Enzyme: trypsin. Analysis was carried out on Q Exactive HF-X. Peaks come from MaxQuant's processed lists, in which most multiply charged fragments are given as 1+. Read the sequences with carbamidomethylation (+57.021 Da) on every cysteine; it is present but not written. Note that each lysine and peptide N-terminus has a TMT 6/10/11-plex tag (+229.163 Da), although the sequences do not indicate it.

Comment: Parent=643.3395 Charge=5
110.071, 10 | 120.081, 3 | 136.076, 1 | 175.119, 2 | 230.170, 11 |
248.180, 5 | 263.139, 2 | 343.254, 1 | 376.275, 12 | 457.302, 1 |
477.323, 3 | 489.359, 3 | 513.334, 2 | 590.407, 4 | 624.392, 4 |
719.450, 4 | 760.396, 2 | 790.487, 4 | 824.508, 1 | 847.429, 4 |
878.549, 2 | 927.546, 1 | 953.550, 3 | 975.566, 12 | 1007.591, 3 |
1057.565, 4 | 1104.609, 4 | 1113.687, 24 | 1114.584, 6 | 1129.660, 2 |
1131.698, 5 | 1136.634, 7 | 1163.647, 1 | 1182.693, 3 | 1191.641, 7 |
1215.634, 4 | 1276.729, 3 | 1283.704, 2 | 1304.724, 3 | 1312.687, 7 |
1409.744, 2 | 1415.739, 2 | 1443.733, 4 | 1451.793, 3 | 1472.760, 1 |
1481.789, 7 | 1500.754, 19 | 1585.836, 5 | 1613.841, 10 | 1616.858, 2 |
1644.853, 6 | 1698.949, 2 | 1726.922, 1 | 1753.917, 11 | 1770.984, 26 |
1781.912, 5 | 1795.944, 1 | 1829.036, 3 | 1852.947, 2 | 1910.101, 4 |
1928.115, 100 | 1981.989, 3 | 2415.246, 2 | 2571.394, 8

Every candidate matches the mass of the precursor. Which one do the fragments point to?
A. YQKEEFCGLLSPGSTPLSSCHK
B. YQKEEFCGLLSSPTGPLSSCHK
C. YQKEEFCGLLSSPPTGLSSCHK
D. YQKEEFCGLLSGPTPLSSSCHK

(B)
b and y ions matched in the spectrum: 13 for A, 16 for B, 14 for C and 12 for D.

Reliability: near certain
Fragment annotation:
  376.275 y1 +K
  513.334 y2 +H
  760.396 y4 +SC
  847.429 y5 +S
  1057.565 y7 +PL
  1114.584 y8 +G
  1215.634 y9 +T
  1312.687 y10 +P
  878.549 b3 +YQK
  1007.591 b4 +E
  1136.634 b5 +E
  1283.704 b6 +F
  1443.733 b7 +C
  1500.754 b8 +G
  1613.841 b9 +L
  1726.922 b10 +L
  1795.944 b11-H2O
  1415.739 a7
  1472.760 a8
  1585.836 a9
  110.071 Imm-H
  120.081 Imm-F
  136.076 Imm-Y
  230.170 tag ion